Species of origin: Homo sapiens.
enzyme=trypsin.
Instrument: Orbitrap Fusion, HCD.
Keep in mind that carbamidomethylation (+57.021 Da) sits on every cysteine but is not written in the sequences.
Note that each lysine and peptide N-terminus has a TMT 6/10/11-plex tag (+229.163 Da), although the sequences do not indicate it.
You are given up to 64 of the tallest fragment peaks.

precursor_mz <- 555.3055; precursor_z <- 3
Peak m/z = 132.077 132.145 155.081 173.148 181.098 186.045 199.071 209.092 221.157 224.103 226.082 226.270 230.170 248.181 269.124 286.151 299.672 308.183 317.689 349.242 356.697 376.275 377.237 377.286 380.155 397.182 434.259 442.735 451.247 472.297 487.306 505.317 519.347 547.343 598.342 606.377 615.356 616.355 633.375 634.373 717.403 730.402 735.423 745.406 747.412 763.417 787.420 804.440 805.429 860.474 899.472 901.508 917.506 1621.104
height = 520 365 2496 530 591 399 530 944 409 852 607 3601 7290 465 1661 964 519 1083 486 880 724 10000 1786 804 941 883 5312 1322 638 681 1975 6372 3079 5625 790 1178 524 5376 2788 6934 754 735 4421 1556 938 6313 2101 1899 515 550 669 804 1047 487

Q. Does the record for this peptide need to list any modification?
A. The answer is no.

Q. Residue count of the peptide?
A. Its length is 11 residues.

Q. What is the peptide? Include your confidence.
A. FGISEPGNQEK (confidence 99%)

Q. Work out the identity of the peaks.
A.
155.08,int. PG
230.17,cleaved tag
269.12,int. PGN
308.18,y3-H2O^2
349.24,a1
376.28,y1
377.24,b1
397.18,int. PGNQ
434.26,b2
442.74,y6-NH3^2
451.25,y6^2
487.31,y2-H2O
505.32,y2
519.35,a3
547.34,b3
606.38,a4
633.38,y3
634.37,b4
735.42,a5
745.41,b5-H2O
747.41,y4
763.42,b5
787.42,y5-NH3
804.44,y5
860.47,b6
899.47,b7-H2O